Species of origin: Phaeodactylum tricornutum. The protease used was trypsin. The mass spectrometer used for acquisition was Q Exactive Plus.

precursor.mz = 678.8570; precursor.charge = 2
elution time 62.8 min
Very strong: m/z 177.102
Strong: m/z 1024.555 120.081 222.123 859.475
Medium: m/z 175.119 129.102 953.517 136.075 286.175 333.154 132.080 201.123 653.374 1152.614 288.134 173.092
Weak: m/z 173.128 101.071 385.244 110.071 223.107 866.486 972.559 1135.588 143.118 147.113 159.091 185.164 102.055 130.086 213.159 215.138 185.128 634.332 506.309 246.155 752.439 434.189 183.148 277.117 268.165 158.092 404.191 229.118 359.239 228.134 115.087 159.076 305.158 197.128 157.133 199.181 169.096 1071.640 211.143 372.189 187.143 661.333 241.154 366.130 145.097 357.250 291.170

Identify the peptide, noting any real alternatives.
(+57.02)-FQASNVFFIAR
Estimated confidence: 0.85
Also possible: another sequence or form - 0.15

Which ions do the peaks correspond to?
- y1, 175.119
- y2, 246.155
- y3, 359.239
- y4, 506.309
- y5, 653.374
- y6, 752.439
- y7, 866.486
- y8, 953.517
- y9, 1024.555
- y10, 1152.614
- b2, 333.154
- b3, 404.191
- y1-NH3, 158.092
- y10-NH3, 1135.588
- a1, 177.102
- a2, 305.158
- IA-CO internal, 157.133
- AS internal, 159.076
- IA internal, 185.128
- ASNV internal, 372.189
- immonium Q, 101.071
- immonium F, 120.081

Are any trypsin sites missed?
No missed sites.

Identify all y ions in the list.
y1, y2, y3, y4, y5, y6, y7, y8, y9 and y10.

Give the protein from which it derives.
Beta-adaptin appendage C-terminal subdomain domain-containing protein (PtAP1/2beta, B7S4C6), residues 818 to 828.